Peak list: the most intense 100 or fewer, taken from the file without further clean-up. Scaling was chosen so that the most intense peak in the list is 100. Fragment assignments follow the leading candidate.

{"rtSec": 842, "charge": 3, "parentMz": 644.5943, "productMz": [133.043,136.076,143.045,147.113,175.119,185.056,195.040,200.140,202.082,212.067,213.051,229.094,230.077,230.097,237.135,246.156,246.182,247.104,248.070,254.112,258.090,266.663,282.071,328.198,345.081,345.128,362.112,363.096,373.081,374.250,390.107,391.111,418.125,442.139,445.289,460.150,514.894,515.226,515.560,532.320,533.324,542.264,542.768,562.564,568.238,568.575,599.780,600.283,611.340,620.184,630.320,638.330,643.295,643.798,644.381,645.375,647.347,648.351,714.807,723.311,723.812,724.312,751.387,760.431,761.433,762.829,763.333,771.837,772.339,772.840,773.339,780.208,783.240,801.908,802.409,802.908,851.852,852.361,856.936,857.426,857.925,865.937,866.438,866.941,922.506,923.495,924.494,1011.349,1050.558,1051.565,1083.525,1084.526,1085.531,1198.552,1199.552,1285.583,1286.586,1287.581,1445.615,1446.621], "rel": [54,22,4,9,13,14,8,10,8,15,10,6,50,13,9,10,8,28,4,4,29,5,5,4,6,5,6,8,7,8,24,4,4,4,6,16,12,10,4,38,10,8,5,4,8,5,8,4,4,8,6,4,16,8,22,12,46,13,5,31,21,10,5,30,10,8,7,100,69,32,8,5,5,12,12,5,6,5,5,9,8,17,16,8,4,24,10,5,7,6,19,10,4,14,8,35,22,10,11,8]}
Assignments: 175.119 -> y1+ | 246.156 -> y2+ | 374.250 -> y3+ | 445.289 -> y4+ | 532.320 -> y5+ | 266.663 -> y5++ | 647.347 -> y6+ | 760.431 -> y7+ | 923.495 -> y8+ | 1083.525 -> y9+ | 542.264 -> y9++ | 1198.552 -> y10+ | 599.780 -> y10++ | 1285.583 -> y11+ | 1445.615 -> y12+ | 723.311 -> y12++ | 771.837 -> y13++ | 514.894 -> y13+++ | 851.852 -> y14++ | 568.238 -> y14+++ | 230.077 -> b2+ | 390.107 -> b3+ | 630.320 -> y6-NH3+ | 762.829 -> y13-H2O++ | 212.067 -> b2-H2O+ | 213.051 -> b2-NH3+ | 373.081 -> b3-NH3+ | 202.082 -> a2+ | 362.112 -> a3+ | 200.140 -> internal AK | 230.097 -> internal C[+57.0215]P-CO | 248.070 -> internal C[+57.0215]S | 258.090 -> internal C[+57.0215]P | 363.096 -> internal C[+57.0215]SD | 418.125 -> internal C[+57.0215]PC[+57.0215] | 460.150 -> internal PC[+57.0215]SD | 620.184 -> internal PC[+57.0215]SDC[+57.0215] | 783.240 -> internal PC[+57.0215]SDC[+57.0215]Y | 133.043 -> imm C(cam) | 136.076 -> imm Y | 391.111 -> b3+ 13C | 515.226 -> y13+++ 13C | 515.560 -> y13+++ 13C2 | 533.324 -> y5+ 13C | 542.768 -> y9++ 13C | 568.575 -> y14+++ 13C | 600.283 -> y10++ 13C | 648.351 -> y6+ 13C | 723.812 -> y12++ 13C | 724.312 -> y12++ 13C2 | 761.433 -> y7+ 13C | 763.333 -> y13-H2O++ 13C | 772.339 -> y13++ 13C | 772.840 -> y13++ 13C2 | 773.339 -> y13++ 13C3 | 852.361 -> y14++ 13C | 924.494 -> y8+ 13C | 1084.526 -> y9+ 13C | 1085.531 -> y9+ 13C2 | 1199.552 -> y10+ 13C | 1286.586 -> y11+ 13C | 1287.581 -> y11+ 13C2 | 1446.621 -> y12+ 13C
Best match: DNC[+57.0215]PC[+57.0215]SDC[+57.0215]YLDSAKAR [firm]
Mods: carbamidomethylation on C3, carbamidomethylation on C5 and carbamidomethylation on C8; Calculated monoisotopic mass: 1930.7608 Da; Precursor mass error: +0.1 ppm; Intensity explained: 77%; Backbone bonds with an ion: 14 of 15; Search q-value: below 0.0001; Residues the ladder does not order: D1-N2

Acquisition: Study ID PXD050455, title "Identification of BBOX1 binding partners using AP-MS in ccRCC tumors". The sample was taken from Homo sapiens. Sample conditions: material: cell-derived xenograft tumor; extract: HA-agarose immunoprecipitate, tryptic digest. The peptides result from digestion with trypsin. Spectra were acquired by HCD fragmentation; the instrument was Q Exactive HF.